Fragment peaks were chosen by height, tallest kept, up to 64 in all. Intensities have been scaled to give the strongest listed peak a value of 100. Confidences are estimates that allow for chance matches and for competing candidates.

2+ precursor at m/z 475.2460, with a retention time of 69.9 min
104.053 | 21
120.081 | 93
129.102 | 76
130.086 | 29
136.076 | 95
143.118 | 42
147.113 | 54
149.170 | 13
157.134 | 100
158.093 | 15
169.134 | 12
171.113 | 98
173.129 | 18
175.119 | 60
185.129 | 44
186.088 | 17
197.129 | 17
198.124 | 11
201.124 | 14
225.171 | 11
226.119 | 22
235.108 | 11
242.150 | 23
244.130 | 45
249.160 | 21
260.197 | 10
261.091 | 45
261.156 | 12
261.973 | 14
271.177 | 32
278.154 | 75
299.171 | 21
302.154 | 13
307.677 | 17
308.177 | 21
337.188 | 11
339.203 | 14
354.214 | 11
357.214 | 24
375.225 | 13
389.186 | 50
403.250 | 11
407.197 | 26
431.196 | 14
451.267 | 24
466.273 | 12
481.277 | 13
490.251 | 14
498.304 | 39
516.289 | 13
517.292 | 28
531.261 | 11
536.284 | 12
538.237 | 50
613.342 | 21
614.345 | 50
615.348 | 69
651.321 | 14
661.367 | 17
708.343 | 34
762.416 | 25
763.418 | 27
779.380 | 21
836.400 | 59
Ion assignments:
104.053	immonium M
129.102	y1-H2O
130.086	y1-NH3
143.118	a2
147.113	y1
171.113	b2
186.088	internal GAG
242.150	b3
271.177	a4
278.154	y2
299.171	b4
302.154	internal GLM
389.186	y3-H2O
407.197	y3
431.196	internal GLME
538.237	y4
651.321	y5
708.343	y6
779.380	y7
836.400	y8
Plausible peptides:
1. LGAGLMEMK: firm, 99%
Modified residues: none
Monoisotopic mass: 948.4773 Da
Mass error: +0.2 ppm
Share of listed intensity explained: 39%
Backbone bonds with an ion: 8 of 8
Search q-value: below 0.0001
Species: Fusobacterium nucleatum
Order not shown by the fragments: none

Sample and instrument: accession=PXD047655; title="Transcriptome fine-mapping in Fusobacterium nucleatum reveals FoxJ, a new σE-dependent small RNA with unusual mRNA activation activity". The sample comes from Fusobacterium nucleatum subsp. nucleatum ATCC 23726. Conditions of this sample: strain: ATCC 23726; material: cells; genome: NZ_CP028109.1. Protease for the digest: trypsin. Data were collected with HCD fragmentation on Orbitrap Fusion.